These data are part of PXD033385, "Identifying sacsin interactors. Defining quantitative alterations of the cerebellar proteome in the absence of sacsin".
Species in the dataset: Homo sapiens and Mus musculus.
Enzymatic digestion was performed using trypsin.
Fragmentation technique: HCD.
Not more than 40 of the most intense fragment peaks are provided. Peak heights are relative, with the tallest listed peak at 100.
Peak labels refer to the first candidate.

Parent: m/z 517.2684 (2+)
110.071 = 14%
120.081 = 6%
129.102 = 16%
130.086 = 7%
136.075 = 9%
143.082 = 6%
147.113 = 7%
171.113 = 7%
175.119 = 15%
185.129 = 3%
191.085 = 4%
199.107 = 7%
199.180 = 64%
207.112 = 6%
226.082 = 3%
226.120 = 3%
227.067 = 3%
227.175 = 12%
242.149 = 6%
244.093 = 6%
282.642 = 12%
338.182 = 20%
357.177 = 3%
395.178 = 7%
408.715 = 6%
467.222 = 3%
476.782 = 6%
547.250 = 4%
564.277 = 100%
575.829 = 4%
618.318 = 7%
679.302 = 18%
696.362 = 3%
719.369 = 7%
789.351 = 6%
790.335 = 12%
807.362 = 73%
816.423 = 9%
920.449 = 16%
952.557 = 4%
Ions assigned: 136.08 (Imm-Y); 175.12 (y1); 199.18 (a2); 227.18 (b2); 242.15 (IQ internal); 244.09 (QD internal); 282.64 (y4++); 338.18 (y2); 357.18 (IQD internal); 395.18 (y6-H2O++); 467.22 (y3); 547.25 (y4-NH3); 564.28 (y4); 679.30 (y5); 789.35 (y6-H2O); 790.34 (y6-NH3); 807.36 (y6); 920.45 (y7)
Putative peptide: IIQDPEYR
Probability correct: 99%
Mods: none
Chemical formula: C46H72N12O15
Error: -1.7 ppm
Share of listed intensity explained: 74%
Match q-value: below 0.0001